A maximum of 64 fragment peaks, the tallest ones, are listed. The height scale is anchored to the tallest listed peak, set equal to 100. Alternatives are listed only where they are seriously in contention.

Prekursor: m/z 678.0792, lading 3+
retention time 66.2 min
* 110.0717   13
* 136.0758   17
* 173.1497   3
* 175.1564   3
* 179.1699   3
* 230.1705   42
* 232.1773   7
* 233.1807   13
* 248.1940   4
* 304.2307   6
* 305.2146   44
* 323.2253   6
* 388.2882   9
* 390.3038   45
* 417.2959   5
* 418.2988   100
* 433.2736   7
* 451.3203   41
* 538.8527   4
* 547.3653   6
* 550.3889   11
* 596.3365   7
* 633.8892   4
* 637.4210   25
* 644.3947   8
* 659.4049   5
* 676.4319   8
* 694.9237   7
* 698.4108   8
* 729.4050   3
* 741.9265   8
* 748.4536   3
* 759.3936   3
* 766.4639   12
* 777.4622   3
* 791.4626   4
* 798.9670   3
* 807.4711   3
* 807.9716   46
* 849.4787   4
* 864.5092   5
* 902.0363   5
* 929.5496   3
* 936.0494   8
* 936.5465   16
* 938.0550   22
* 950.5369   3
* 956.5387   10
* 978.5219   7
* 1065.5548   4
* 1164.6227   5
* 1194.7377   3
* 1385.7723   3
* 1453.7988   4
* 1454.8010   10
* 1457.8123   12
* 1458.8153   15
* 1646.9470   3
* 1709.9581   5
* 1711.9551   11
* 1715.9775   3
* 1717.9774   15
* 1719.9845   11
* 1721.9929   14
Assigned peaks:
b1 418.30
y8^2+ 807.97
a1 390.30
intact tag 305.21
y1 451.32
y3 637.42
y4 766.46
y2 550.39
y5 956.54
b3 644.39
b6^2+ 698.41
b7^2+ 741.93
int. PEK(tmtpro)W(kyn)E 978.52
y6^2+ 694.92
int. PEK(tmtpro) 659.40
int. PEK(tmtpro)W(kyn) 849.48
b4^2+ 538.85
b5^2+ 633.89
int. PEK(tmtpro)W(kyn)ES 1065.55
b8^2+ 791.46
y4-H2O 748.45
y8-H2O^2+ 798.97
Candidate peptides: {"(tmtpro)-LPEK(tmtpro)W(kyn)ESVK(tmtpro)": "90%"}
Modified residues: a TMTpro tag on the N-terminus, a TMTpro tag on K4, oxidation to kynurenine on W5 and a TMTpro tag on K9 | Formula: C75[13C]21H157N15[15N]6O25 | Theoretical neutral mass: 2031.2186 Da | Precursor error: -1.4 ppm | Intensity explained: 54% | Bond coverage: 7 of 8 | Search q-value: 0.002 | Source protein: Ribosomal L1 domain-containing protein 1 (RSL1D1, O76021)

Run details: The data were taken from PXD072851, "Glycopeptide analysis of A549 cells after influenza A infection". The digest was prepared with trypsin. Frag. method: HCD.